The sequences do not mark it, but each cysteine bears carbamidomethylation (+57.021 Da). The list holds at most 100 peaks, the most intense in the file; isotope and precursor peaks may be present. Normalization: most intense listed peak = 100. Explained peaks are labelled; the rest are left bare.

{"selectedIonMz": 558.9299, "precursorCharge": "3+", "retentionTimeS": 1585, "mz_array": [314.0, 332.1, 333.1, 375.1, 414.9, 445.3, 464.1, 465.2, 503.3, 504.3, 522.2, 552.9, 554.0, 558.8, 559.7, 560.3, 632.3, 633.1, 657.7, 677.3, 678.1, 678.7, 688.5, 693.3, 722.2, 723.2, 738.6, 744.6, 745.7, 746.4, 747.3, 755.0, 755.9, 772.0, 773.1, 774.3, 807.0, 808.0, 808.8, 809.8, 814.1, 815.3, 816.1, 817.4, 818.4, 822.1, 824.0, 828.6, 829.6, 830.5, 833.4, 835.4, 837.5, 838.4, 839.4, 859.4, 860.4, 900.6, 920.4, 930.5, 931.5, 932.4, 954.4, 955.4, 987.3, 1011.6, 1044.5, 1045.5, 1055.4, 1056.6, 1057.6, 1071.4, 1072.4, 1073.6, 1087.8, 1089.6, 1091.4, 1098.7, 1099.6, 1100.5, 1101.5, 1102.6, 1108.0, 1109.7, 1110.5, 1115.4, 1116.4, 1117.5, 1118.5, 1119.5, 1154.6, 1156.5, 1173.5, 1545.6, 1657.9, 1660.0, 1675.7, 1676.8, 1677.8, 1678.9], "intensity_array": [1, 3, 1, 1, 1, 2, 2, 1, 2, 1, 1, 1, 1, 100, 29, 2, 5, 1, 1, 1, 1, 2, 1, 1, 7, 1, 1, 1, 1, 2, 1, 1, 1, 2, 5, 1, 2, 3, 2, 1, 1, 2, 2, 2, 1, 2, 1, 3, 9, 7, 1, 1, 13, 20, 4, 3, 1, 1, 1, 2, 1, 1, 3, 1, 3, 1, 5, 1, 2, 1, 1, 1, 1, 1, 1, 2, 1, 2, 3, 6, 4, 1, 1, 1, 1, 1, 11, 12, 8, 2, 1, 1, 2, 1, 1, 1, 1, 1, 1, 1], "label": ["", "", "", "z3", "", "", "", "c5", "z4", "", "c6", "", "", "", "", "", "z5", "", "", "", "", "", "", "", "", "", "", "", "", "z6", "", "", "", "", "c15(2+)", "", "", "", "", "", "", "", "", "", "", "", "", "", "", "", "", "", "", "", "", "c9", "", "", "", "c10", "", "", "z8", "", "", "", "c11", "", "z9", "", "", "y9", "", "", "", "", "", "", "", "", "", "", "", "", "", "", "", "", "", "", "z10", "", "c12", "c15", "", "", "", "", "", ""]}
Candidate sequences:
  DTSSGGVTHANEQLMK (prob. 99%)
PTMs: none; Formula: C67H111N21O27S; Monoisotopic mass: 1673.7679 Da; Share of listed intensity explained: 10%; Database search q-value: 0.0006; Source protein: Sulfite reductase [NADPH] subunit beta (MET5, P47169); Observed mass: 1673.768 Da; Stretches of unproven order: D1-G5, L14-M15

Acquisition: Sample organism: Saccharomyces cerevisiae. Conditions of this sample: material: chromatin fraction. The protease here was trypsin. Tandem mass spectra were obtained on Orbitrap Fusion by means of EThcD fragmentation. Expect fragment mass errors of up to 0.5 m/z.